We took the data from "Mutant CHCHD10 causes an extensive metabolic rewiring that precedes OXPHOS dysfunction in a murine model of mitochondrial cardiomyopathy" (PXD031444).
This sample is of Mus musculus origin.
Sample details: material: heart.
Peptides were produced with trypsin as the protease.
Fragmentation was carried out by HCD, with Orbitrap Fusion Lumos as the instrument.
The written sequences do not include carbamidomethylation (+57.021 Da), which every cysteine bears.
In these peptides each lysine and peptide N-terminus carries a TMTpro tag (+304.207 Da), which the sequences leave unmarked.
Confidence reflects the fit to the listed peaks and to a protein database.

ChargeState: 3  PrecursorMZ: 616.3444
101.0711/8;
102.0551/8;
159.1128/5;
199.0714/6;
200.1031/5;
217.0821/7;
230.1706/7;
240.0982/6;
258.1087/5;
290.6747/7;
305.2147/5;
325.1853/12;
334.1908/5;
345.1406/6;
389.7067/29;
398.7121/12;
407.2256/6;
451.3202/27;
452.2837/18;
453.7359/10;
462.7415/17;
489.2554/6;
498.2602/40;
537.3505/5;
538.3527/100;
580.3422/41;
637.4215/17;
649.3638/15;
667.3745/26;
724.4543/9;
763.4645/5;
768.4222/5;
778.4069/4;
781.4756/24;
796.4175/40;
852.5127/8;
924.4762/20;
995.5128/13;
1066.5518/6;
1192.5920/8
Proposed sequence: FQSEQAAGSVSK
Confidence: 0.99
PTMs: only the fixed ones
Formula: C68[13C]14H133N17[15N]4O26
Matched intensity: 73%
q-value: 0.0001
Taxon: Mus musculus
Peak annotations:
101.0711/8 = imm Q;
102.0551/8 = imm E;
159.1128/5 = none;
199.0714/6 = internal-SE-H2O;
200.1031/5 = internal-QA;
217.0821/7 = internal-SE;
230.1706/7 = none;
240.0982/6 = internal-EQ-H2O;
258.1087/5 = internal-EQ;
290.6747/7 = none;
305.2147/5 = tag ion;
325.1853/12 = none;
334.1908/5 = none;
345.1406/6 = internal-QSE;
389.7067/29 = none;
398.7121/12 = none;
407.2256/6 = none;
451.3202/27 = y1;
452.2837/18 = b1;
453.7359/10 = none;
462.7415/17 = none;
489.2554/6 = none;
498.2602/40 = none;
537.3505/5 = none;
538.3527/100 = y2;
580.3422/41 = b2;
637.4215/17 = y3;
649.3638/15 = b3-H2O;
667.3745/26 = b3;
724.4543/9 = y4;
763.4645/5 = y5-H2O;
768.4222/5 = a4;
778.4069/4 = b4-H2O;
781.4756/24 = y5;
796.4175/40 = b4;
852.5127/8 = y6;
924.4762/20 = b5;
995.5128/13 = b6;
1066.5518/6 = b7;
1192.5920/8 = b9-H2O